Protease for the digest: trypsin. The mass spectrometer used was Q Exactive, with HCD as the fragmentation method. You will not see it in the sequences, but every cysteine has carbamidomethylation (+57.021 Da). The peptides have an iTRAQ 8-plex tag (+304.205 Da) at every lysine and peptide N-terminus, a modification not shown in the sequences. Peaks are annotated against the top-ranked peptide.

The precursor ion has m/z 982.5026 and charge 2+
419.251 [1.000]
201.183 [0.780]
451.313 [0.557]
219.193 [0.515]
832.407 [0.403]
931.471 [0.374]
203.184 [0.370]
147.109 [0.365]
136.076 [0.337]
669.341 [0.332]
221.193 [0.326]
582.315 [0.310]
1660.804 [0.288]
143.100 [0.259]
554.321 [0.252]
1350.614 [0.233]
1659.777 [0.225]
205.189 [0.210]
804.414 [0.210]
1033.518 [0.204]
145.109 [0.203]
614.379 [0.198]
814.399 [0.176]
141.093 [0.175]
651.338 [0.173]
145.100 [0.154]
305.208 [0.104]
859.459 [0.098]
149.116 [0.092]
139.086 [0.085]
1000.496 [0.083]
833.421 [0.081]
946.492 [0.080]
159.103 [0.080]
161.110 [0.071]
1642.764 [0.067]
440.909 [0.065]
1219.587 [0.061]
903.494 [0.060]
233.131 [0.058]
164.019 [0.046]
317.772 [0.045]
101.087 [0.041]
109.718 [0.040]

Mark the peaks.
- 136.076: imm. Y
- 305.208: cleaved tag
- 419.251: b1
- 451.313: y1
- 554.321: a2
- 582.315: b2
- 614.379: y2
- 651.338: b3-H2O
- 669.341: b3
- 804.414: a4
- 814.399: b4-H2O
- 832.407: b4
- 859.459: y5
- 931.471: b5
- 946.492: y6
- 1000.496: b6-H2O
- 1033.518: y7
- 1219.587: b9
- 1350.614: b10

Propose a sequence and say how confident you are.
NYSYVSSGGMYK
P(correct): 0.99

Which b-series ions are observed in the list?
b1, b2, b3, b4, b5, b9 and b10.